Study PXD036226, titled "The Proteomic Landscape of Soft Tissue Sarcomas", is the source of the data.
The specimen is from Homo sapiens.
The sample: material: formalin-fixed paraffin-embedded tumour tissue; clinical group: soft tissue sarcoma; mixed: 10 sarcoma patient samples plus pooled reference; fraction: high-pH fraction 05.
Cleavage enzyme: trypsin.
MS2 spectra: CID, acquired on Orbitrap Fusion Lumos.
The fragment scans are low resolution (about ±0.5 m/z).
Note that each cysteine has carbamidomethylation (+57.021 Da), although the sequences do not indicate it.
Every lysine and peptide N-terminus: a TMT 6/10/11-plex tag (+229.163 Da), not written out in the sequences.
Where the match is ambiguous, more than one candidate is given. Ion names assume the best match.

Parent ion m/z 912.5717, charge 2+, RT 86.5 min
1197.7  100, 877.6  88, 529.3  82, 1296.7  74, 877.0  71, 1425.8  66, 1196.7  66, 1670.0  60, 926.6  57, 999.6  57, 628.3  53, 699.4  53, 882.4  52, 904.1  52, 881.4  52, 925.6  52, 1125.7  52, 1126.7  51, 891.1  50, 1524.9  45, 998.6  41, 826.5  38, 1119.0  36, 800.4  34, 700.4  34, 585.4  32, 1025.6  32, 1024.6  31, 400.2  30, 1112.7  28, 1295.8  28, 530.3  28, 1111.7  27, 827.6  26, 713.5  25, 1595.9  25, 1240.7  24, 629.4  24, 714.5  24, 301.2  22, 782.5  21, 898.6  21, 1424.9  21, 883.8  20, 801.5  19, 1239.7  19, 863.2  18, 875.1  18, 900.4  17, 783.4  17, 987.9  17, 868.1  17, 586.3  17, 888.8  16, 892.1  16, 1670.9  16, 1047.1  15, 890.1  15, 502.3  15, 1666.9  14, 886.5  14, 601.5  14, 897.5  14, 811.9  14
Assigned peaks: y5 (585.4), y6 (713.5), y7 (826.5), y8 (925.6), y9 (1024.6), y10 (1125.7), y11 (1196.7), y12 (1295.8), y13 (1424.9), b1 (301.2), b2 (400.2), b3 (529.3), b4 (628.3), b5 (699.4), b6 (800.4), b8 (998.6), b9 (1111.7), b10 (1239.7), b6-H2O (782.5), b3 M+1 (530.3), y5 M+1 (586.3), b4 M+1 (629.4), b6 M+1 (801.5), y7 M+1 (827.6)
Peptide call: AVEVATVVIQPSVLR(+14.02) - 85%
Modified residues: methylation on R15
Chemical formula: C80[13C]4H147N20[15N]O23
Calculated mass: 1823.1083 Da
Intensity explained: 38%
Bonds covered: 10 of 14
Species: Homo sapiens
Order not fixed by the main ion series: P11-R15